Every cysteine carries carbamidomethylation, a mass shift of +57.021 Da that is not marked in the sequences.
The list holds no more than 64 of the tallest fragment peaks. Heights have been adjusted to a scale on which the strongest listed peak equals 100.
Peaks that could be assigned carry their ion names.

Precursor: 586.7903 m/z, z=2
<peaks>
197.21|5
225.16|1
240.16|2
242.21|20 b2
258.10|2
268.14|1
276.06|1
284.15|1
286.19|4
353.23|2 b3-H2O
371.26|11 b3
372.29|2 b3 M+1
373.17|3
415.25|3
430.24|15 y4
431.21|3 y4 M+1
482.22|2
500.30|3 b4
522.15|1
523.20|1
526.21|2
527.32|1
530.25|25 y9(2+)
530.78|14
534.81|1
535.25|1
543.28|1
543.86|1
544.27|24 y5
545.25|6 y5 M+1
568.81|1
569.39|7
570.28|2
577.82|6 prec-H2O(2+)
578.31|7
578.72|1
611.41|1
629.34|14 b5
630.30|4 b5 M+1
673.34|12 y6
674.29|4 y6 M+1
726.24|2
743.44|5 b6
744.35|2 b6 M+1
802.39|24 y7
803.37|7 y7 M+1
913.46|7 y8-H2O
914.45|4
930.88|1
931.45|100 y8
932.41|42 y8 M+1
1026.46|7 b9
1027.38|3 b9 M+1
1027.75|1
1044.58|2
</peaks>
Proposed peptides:
1) IKEEENPGEK (99%)
Modifications: none; Calculated mass: 1171.5721 Da; Mass error: -5.1 ppm; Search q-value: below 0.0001; Protein: PS II complex 12 kDa extrinsic protein (AB1Y20_004426, A0AB34IW75); Protein's organism: Prymnesium parvum

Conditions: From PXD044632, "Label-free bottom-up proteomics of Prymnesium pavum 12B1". Sample: Prymnesium parvum. The protein sample was treated with trypsin for digestion. Spectra were acquired by CID fragmentation; the instrument was Orbitrap Fusion. Fragment masses are of low resolution, good to about 0.5 m/z.